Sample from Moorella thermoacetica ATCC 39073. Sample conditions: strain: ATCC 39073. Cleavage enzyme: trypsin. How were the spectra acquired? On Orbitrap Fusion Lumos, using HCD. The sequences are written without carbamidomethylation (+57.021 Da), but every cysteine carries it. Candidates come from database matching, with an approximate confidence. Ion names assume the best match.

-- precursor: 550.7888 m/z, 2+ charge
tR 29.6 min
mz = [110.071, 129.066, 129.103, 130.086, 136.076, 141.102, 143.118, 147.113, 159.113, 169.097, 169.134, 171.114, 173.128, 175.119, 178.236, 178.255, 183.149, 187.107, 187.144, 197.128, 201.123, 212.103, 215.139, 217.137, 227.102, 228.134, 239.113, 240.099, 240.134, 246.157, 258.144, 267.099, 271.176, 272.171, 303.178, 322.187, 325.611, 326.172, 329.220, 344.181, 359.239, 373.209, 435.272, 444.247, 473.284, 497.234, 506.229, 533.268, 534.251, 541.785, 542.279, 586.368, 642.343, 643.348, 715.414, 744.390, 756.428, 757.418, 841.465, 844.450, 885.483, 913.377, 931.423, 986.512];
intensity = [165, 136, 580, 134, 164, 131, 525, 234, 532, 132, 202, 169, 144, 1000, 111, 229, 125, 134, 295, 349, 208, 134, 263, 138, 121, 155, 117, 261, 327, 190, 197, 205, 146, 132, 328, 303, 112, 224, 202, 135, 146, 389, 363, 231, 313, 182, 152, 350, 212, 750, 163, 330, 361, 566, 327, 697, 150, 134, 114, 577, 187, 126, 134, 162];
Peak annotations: 175.119 (y(1)), 239.113 (b(2)-18), 240.099 (b(2)-17), 246.157 (y(2)), 359.239 (y(3)), 473.284 (y(4)), 541.785 (precursor-18^2), 542.279 (precursor-17^2), 586.368 (y(5)), 715.414 (y(6)), 844.450 (y(7))
Candidate peptides:
- QQEELNLAR (secure)
Molecular formula: C45H77N15O17
Theoretical neutral mass: 1099.5622 Da
Matched intensity: 25%
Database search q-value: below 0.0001
Measured neutral mass: 1099.563 Da
Residues whose order the peaks leave open: none